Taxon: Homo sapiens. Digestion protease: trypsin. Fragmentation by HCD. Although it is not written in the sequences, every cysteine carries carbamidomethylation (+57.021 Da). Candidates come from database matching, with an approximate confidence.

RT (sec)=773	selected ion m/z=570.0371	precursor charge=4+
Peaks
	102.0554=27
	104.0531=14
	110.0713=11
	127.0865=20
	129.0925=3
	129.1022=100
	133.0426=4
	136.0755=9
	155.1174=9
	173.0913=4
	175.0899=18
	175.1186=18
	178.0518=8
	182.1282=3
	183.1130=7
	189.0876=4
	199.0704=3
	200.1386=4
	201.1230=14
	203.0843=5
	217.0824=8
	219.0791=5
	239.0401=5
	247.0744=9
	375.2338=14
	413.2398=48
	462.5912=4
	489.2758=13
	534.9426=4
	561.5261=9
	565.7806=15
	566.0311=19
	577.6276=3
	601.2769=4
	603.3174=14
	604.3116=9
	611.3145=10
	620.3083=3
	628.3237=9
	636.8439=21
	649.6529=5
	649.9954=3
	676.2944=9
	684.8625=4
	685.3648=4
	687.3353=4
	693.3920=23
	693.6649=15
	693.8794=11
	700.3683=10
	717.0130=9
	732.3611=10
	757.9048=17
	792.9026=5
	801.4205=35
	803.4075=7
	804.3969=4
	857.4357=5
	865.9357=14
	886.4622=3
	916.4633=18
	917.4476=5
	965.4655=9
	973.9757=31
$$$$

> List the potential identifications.
KAMDTESELGRQKAENNSLR (0.99)

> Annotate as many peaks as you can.
y14(2+) = 801.4205 | y17(2+) = 973.9757 | Imm-E = 102.0554 | y11(2+) = 636.8439 | prec-17(4+)+i = 566.0311 | y1 = 175.1186 | int. AM-28 = 175.0899 | y16(2+) = 916.4633 | y13(2+) = 757.9048 | prec-17(4+) = 565.7806 | y5 = 603.3174 | int. SL = 201.1230 | y3 = 375.2338 | Imm-M = 104.0531 | y15(2+) = 865.9357 | y4 = 489.2758 | y6 = 732.3611 | y16(3+) = 611.3145 | int. MD = 247.0744 | y19(3+) = 717.0130 | y11-17(2+) = 628.3237 | y17-17(2+) = 965.4655 | b6 = 676.2944 | int. DT = 217.0824 | b2-17 = 183.1130 | y7 = 803.4075 | y17(3+) = 649.6529 | int. AM = 203.0843 | int. MD-28 = 219.0791 | y14-17(2+) = 792.9026 | y15-17(2+) = 857.4357 | y12-17(2+)+i = 685.3648 | y12(3+) = 462.5912 | y12-17(2+) = 684.8625 | b2 = 200.1386 | b11-17(2+) = 601.2769 | int. DT-28 = 189.0876 | int. DT-18 = 199.0704 | b2-18 = 182.1282 | y15(3+) = 577.6276